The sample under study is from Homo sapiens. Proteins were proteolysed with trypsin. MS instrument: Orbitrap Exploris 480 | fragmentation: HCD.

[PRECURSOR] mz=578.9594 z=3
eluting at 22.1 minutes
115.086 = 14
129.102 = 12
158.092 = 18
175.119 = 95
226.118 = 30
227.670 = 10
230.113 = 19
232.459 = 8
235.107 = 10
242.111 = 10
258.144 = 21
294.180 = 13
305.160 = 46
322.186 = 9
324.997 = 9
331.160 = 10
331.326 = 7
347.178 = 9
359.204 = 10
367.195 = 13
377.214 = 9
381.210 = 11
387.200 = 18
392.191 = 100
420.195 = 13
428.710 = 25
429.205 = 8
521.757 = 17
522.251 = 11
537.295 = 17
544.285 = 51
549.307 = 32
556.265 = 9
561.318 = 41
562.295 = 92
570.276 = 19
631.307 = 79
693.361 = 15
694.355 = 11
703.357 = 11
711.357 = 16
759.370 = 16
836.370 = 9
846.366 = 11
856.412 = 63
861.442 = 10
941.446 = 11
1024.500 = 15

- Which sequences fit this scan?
  TQTPPVSPAPQPTEER
Assignment confidence: firm, 99%

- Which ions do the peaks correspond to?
  158.092 = y1-NH3+, 175.119 = y1+, 230.113 = b2+, 294.180 = internal-PPV, 331.160 = b3+, 381.210 = internal-PPVS, 420.195 = y7-NH3++, 428.710 = y7++, 556.265 = y10++, 631.307 = y5+, 693.361 = b7-H2O+, 711.357 = b7+, 759.370 = y6+, 856.412 = y7+, 861.442 = b9-H2O+, 1024.500 = y9+

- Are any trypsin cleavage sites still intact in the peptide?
  Missed sites: 0.

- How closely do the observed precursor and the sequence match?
  A theoretical m/z of 578.9601 puts the error at -1.2 ppm.

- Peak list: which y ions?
  y1, y5, y6, y7, y9 and y10.

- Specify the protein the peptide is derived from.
  Src substrate cortactin (CTTN, Q14247), residues 399 to 414.